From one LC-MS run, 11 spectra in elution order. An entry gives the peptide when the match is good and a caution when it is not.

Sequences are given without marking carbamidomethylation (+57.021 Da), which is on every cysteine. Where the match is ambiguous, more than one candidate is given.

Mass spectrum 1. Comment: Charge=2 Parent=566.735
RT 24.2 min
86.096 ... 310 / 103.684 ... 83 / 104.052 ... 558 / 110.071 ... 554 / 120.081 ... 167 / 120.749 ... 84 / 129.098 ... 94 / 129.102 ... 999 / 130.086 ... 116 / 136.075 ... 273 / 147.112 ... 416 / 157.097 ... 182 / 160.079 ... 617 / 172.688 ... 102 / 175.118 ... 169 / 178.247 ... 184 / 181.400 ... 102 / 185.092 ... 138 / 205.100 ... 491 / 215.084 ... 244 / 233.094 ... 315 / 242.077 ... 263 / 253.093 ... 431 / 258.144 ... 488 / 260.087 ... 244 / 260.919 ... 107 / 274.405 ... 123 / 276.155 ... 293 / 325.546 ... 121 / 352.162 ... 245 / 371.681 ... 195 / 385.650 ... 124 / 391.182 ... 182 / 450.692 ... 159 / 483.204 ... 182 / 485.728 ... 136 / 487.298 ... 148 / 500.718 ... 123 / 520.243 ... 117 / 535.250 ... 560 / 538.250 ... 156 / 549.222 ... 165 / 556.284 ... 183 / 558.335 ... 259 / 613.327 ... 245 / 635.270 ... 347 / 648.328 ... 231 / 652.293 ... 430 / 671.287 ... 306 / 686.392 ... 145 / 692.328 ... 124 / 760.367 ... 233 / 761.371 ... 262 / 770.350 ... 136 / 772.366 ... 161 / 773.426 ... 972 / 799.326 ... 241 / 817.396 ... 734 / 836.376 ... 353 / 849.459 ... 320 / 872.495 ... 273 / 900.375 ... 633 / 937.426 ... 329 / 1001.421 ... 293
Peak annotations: y1 +K (147.11), y2 +E (276.16), y3 +D (391.18), y4 +F (538.25), y5 +N (652.29), y6 +M[+15.9949] (799.33), y7 +T (900.38), y7(2+) (450.69), y8 +T (1001.42), b2 +MT (233.09), y1-H2O (129.10), y1-NH3 (130.09), y2-H2O (258.14), y4-H2O (520.24), y5-NH3 (635.27), y7-CH4SO (836.38), y8-CH4SO (937.43), b2-H2O (215.08), a2 (205.10), immonium M (104.05), immonium F (120.08)
Leading candidate: MTTM[+15.9949]NFDEK
Match probability: 0.99
Formula: C46H73N11O18S2

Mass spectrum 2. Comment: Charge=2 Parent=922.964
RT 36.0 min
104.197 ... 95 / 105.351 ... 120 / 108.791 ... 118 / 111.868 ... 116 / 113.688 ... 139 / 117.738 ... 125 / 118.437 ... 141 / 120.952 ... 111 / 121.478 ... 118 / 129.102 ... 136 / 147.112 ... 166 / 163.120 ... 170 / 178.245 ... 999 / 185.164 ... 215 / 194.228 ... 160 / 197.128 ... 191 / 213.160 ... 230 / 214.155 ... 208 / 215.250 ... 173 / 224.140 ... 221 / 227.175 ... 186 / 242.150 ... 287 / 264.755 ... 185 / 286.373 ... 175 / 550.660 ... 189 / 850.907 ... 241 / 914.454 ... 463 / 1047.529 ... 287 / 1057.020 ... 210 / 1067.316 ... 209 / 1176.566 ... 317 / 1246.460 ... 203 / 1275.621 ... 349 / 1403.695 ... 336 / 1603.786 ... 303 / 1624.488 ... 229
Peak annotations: y1 +K (147.11), y8 (1047.53), y9 +E (1176.57), y10 +V (1275.62), y12 +GA (1403.70), y14 +AE (1603.79), b2 +QL (242.15), y1-H2O (129.10), b2-H2O (224.14), a2 (214.16), parent-NH3(2+) (914.45)
Leading candidate: QLAEGAVENLQEEMRK
Match probability: 0.90
Formula: C76H129N23O28S

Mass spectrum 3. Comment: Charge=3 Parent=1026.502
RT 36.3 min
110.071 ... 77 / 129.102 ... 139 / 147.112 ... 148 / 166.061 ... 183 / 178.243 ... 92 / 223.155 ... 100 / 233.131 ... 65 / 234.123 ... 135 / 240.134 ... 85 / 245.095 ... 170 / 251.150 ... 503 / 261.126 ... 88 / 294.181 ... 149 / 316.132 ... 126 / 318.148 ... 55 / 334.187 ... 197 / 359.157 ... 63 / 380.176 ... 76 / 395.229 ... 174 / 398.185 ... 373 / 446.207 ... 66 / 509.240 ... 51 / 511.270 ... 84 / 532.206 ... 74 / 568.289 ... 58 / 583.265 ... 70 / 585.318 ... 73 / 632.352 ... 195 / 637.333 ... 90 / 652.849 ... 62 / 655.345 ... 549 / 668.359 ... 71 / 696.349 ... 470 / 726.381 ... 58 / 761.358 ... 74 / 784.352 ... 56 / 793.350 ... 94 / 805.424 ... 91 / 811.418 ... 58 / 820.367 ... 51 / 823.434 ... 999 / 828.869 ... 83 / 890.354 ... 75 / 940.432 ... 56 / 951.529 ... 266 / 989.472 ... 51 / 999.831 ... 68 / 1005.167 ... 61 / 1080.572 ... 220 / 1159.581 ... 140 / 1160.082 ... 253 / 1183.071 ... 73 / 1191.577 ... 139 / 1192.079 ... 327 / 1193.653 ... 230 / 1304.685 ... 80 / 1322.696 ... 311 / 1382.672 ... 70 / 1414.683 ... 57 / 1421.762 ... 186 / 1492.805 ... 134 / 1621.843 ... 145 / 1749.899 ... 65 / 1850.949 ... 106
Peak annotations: y1 +K (147.11), y2 +F (294.18), y3 +T (395.23), y5 +PY (655.35), y6 +A (726.38), y7 +P (823.43), y8 +K (951.53), y9 +E (1080.57), y10 +L (1193.65), y11 +E (1322.70), y12 +V (1421.76), y13 +A (1492.81), y14 +E (1621.84), y14(2+) (811.42), y15 +Q (1749.90), y16 +T (1850.95), y21(2+) (1191.58), b2 +IH (251.15), b3 +M[+15.9949] (398.19), b4 +L (511.27), b5 +G (568.29), b6 +Q (696.35), b8 +PM[+15.9949] (940.43), b14(2+) (793.35), b15(2+) +A (828.87), y1-H2O (129.10), y5-H2O (637.33), y7-H2O (805.42), y11-H2O (1304.69), y11-H2O(2+) (652.85), y21-CH4SO(2+) (1159.58), y21-NH3(2+) (1183.07), b3-CH4SO (334.19), b3-H2O (380.18), b6-CH4SO (632.35), b14-H2O(2+) (784.35), a2 (223.16), parent-CH4SO(3+) (1005.17), int. M[+15.9949]L-CO (233.13), int. PM[+15.9949] (245.10), int. M[+15.9949]L (261.13), int. PM[+15.9949]A (316.13), int. M[+15.9949]LG (318.15), int. ETQ (359.16), int. M[+15.9949]LGQ (446.21), int. PYTF (509.24), int. PM[+15.9949]ASE (532.21), immonium H (110.07), y21-CH4SO(2+) 13C (1160.08), y21(2+) 13C (1192.08)
Leading candidate: IHM[+15.9949]LGQPM[+15.9949]ASETQEAVELEKPAPYTFK
Match probability: 0.99
Formula: C136H213N33O44S2

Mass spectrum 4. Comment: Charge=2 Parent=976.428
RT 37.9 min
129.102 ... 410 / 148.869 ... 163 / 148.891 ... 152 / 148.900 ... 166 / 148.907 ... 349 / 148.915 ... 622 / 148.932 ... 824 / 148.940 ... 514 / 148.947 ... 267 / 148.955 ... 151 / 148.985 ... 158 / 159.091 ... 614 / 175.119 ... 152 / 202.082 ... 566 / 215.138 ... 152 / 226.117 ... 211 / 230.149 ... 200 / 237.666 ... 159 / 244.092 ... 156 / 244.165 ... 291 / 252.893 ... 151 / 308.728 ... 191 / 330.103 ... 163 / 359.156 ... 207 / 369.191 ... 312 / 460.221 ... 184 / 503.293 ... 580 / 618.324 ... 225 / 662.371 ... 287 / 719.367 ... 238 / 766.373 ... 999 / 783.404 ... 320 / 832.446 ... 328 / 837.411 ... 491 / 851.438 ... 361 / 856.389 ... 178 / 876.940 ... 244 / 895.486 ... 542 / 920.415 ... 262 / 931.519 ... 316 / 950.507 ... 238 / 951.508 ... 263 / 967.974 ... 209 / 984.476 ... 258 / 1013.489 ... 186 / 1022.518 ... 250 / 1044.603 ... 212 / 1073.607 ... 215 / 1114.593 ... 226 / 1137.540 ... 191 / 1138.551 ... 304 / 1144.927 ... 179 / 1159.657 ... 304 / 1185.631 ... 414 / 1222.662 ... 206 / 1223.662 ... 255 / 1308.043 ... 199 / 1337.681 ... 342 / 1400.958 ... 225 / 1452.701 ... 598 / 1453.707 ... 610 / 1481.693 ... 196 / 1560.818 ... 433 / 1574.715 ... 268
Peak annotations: y7 (766.37), y8 +A (837.41), y9 +F (984.48), y15 (1574.72), y1-H2O (129.10)
Leading candidate: VMM[+15.9949]SGPYGEFAPNYTSGK
Match probability: 0.45
Close rivals: VM[+15.9949]MSGPYGEFAPNYTSGK (0.10)
Positional isomers that this scan does not fully resolve.
Probably mixed in: VTWIDDSGKVQTNLGYR, 2+, precursor 976.50. Ions: y1 (175.12), y7 (851.44), y8 (950.51), y11 (1222.66), y12 (1337.68), y13 (1452.70)

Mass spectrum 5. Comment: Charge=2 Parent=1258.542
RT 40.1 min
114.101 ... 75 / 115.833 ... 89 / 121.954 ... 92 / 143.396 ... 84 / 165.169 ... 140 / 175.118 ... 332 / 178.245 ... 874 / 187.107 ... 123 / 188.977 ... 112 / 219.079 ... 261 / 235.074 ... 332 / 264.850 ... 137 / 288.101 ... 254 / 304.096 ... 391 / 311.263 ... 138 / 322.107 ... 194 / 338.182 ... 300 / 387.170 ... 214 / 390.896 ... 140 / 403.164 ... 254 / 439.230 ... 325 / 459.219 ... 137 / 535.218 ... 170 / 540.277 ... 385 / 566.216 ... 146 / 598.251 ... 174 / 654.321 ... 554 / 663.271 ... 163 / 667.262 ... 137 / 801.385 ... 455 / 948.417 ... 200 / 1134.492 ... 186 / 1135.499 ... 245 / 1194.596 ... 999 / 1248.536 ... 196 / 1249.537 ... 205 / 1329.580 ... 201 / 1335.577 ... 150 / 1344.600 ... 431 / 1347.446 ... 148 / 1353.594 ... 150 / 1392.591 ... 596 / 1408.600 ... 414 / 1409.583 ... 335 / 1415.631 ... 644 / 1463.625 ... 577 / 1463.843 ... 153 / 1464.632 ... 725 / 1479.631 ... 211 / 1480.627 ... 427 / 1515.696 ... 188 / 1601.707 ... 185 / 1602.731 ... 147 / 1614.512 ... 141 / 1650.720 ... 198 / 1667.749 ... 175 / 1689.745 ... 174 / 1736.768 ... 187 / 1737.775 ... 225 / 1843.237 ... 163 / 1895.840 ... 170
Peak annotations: y1 +R (175.12), y2 +Y (338.18), y3 +T (439.23), y4 +T (540.28), y5 +N (654.32), y6 +F (801.39), y7 +M[+15.9949] (948.42), y8 +W (1134.49), y9 +N (1248.54), y10 +S (1335.58), y11 +G (1392.59), y12 +A (1463.63), y15 +SSV (1736.77), b2 +SM[+15.9949] (235.07), b3 +S (322.11), b5 +VN (535.22), b3-H2O (304.10), b4-H2O (403.16), parent-H2O(2+) (1249.54), y8 13C (1135.50), y12 13C (1464.63), y15 13C (1737.78)
Leading candidate: SM[+15.9949]SVNSGTSSVAGSNWM[+15.9949]FNTTYR
Match probability: 0.99
Formula: C104H158N30O39S2

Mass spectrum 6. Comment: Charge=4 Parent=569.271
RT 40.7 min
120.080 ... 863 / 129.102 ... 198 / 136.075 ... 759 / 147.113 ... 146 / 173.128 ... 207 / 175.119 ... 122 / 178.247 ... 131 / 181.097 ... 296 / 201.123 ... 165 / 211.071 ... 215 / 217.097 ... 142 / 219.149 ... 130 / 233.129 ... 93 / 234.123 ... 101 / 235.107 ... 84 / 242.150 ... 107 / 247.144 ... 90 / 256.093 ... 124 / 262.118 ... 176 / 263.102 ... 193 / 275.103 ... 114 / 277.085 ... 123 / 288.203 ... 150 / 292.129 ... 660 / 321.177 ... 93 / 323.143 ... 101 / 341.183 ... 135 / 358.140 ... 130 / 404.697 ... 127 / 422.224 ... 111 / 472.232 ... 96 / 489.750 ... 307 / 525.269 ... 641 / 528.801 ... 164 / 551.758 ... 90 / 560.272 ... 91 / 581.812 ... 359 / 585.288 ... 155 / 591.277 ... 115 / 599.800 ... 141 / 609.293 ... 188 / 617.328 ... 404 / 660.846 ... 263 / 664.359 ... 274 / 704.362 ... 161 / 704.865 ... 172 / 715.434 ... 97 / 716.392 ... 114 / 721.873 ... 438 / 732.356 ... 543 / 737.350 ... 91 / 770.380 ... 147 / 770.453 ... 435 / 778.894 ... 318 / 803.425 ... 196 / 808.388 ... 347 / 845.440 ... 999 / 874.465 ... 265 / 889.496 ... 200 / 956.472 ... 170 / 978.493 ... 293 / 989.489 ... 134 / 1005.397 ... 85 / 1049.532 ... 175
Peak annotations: y1 +K (147.11), y4 +MGH (472.23), y5 +H (609.29), y6 +Q (737.35), y7 +A (808.39), y7(2+) (404.70), y9 +GL (978.49), y9(2+) (489.75), y10 +A (1049.53), y10(2+) (525.27), y11(2+) +L (581.81), y12(2+) +A (617.33), y13(2+) +S (660.85), y14(2+) +S (704.36), b2 +VT (201.12), b5 +NFE (591.28), y1-H2O (129.10), a2 (173.13), int. LAG (242.15), immonium F (120.08), y14(2+) 13C (704.87)
Leading candidate: VTNFEM[+15.9949]ESSALAGLAQHMGHK
Match probability: 0.99
Formula: C96H152N28O32S2

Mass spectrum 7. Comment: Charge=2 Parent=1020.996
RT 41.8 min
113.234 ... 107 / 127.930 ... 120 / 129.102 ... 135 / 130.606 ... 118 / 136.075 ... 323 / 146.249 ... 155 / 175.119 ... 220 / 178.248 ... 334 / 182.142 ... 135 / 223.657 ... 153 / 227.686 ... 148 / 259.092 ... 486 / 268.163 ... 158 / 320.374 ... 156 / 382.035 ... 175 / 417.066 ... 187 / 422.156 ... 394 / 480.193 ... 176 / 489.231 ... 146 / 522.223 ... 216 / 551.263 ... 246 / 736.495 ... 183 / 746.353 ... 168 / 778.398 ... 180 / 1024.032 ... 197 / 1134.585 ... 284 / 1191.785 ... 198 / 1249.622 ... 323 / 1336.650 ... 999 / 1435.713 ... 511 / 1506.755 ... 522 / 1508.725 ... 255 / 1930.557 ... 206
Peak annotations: y1 +R (175.12), y10 (1134.59), y11 +D (1249.62), y12 +S (1336.65), y13 +V (1435.71), y14 +A (1506.76), b2 +EE (259.09), b3 +Y (422.16), immonium Y (136.08)
Leading candidate: EEYIAVSDNAVDMLSTKR
Match probability: 0.90
Formula: C86H141N23O32S

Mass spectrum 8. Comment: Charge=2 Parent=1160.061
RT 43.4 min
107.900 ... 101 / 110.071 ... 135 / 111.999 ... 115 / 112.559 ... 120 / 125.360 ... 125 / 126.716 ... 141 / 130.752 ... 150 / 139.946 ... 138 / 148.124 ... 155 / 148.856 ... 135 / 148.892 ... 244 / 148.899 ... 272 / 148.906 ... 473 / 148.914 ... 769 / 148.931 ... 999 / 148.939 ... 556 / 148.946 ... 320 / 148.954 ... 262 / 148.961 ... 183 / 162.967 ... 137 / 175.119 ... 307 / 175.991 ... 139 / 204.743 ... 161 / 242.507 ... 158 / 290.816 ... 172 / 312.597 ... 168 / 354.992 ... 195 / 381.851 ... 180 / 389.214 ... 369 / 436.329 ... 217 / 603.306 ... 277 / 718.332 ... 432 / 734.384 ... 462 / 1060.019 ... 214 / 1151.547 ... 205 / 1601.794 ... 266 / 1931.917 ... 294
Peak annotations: y1 +R (175.12), y3 +VD (389.21), b4 (603.31), b5 +D (718.33), b13 (1601.79), parent-NH3(2+) (1151.55)
Leading candidate: WYRPDNQCIIVVGDVDVDR
Match probability: 0.90
Formula: C101H155N29O32S

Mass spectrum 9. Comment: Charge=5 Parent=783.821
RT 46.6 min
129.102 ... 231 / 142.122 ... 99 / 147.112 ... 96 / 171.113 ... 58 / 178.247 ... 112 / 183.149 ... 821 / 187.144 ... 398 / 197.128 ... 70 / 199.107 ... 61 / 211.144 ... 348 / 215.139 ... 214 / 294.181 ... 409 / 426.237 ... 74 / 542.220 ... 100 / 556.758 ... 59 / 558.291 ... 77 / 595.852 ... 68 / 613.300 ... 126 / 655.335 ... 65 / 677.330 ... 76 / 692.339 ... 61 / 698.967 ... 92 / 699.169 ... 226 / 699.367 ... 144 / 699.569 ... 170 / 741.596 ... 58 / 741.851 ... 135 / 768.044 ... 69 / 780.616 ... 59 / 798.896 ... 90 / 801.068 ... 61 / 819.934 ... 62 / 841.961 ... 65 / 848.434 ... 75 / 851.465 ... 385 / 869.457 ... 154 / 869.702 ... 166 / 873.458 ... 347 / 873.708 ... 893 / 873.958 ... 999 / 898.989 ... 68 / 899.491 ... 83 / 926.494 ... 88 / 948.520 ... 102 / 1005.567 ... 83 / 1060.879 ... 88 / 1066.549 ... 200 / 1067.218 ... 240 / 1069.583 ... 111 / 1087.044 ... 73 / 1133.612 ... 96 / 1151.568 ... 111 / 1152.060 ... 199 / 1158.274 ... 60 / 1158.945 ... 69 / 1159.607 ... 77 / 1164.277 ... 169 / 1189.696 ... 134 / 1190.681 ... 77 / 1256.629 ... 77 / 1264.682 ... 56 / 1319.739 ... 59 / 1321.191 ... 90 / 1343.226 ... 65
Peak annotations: y1 +K (147.11), y2 +F (294.18), y7(2+) (426.24), y10 +PIK (1189.70), y14(2+) (841.96), y15(2+) +N (898.99), y16(2+) +V (948.52), y18(2+) +EI (1069.58), y19(2+) +Q (1133.61), y30(3+) (1164.28), b2 +IT (215.14), b8 (851.47), y1-H2O (129.10), b2-H2O (197.13), a2 (187.14), int. PTNND (542.22), int. PVFVD (558.29), y15(2+) 13C (899.49)
Leading candidate: ITPIPTNNDKHSAFLQEIVNHQVEPIKPVFVDFK
Match probability: 0.90
Formula: C181H280N46O51

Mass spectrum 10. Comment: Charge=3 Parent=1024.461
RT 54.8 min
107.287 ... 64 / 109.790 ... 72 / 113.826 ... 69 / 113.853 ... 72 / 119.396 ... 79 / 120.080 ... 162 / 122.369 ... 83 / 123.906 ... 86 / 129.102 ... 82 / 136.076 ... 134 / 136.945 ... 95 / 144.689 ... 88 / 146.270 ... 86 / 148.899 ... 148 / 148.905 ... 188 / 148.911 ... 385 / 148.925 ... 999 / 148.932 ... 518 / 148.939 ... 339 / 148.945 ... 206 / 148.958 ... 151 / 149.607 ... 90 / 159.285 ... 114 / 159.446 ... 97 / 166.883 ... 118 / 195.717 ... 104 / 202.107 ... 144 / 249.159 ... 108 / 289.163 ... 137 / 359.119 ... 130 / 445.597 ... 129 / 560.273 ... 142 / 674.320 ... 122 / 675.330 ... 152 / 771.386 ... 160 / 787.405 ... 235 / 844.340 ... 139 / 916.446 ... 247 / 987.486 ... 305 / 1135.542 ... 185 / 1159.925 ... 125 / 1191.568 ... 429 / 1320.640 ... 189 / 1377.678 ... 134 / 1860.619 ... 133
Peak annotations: y2 +NR (289.16), y5 +AAE (560.27), y6 +N (674.32), y7 +I (787.41), y8 +E (916.45), y9 +A (987.49), y11 +GF (1191.57), b3 +DNE (359.12), immonium F (120.08)
Leading candidate: DNEVNDM[+15.9949]M[+15.9949]ATMNLIQQGFAEINAAENR
Match probability: 0.35
Close rivals: DNEVNDMM[+15.9949]ATM[+15.9949]NLIQQGFAEINAAENR (0.30); DNEVNDM[+15.9949]MATM[+15.9949]NLIQQGFAEINAAENR (0.30)
Positional isomers that this scan does not fully resolve.

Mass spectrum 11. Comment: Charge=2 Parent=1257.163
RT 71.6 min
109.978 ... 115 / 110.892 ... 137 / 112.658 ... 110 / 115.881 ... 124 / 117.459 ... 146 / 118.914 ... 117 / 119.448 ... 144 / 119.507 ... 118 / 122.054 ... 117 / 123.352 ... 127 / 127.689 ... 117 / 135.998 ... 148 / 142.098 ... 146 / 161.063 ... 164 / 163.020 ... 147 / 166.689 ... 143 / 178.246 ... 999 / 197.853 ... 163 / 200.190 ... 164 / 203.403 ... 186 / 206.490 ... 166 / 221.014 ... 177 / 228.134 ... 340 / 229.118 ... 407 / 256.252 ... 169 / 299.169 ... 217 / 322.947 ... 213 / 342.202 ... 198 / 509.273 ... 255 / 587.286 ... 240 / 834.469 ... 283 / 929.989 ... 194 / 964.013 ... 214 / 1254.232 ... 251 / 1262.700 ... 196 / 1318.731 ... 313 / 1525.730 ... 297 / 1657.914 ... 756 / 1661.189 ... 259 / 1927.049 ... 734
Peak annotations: y8 (834.47), y13 (1318.73), y16 +PLE (1657.91), y19 +PAT (1927.05), b2 +DL (229.12), b3 +L (342.20), b5 +NM (587.29)
Leading candidate: DLLNMPATPLEGVQTVLSTLSSAR
Match probability: 0.90
Formula: C108H185N29O37S

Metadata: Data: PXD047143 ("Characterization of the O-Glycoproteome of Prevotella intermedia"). Source organism: Prevotella intermedia ATCC 25611 = DSM 20706. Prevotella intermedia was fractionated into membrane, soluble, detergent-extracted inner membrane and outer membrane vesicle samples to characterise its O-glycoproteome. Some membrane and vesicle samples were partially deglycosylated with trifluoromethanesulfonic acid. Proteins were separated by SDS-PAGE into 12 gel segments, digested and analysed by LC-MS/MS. Sample conditions: strain: ATCC 25611. Protein digestion was performed with trypsin. MS used: Orbitrap Fusion Lumos.